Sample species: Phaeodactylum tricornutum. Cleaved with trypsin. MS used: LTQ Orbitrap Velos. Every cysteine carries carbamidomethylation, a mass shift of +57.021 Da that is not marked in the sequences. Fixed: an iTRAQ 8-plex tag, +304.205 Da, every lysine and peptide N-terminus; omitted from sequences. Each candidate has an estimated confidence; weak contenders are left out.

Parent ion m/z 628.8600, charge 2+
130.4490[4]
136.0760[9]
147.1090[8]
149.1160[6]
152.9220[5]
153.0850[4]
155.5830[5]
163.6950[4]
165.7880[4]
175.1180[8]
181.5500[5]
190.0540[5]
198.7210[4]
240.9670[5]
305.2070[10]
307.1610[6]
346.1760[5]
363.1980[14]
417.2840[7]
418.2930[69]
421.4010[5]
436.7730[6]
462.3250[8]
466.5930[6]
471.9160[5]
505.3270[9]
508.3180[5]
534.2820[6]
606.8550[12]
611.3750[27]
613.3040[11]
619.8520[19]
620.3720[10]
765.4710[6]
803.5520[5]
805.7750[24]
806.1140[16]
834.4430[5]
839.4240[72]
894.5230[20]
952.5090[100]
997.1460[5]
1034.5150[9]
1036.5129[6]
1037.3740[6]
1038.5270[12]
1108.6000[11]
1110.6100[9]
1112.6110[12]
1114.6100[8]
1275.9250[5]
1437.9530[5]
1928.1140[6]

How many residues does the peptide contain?
8 residues long.

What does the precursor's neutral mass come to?
1255.705 Da, which is the difference m/z − 1.00728 multiplied by 2.

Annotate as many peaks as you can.
* 175.1180 = y1
* 346.1760 = y3-NH3
* 363.1980 = y3
* 418.2930 = b1
* 505.3270 = b2
* 619.8520 = precursor-H2O²⁺
* 765.4710 = b4
* 839.4240 = y7
* 894.5230 = b5

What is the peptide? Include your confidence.
ISLFETSR 90%

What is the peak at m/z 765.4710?
m/z 765.4710 is assigned as b4, that is, the first 4 residues (ISLF), charge 1+.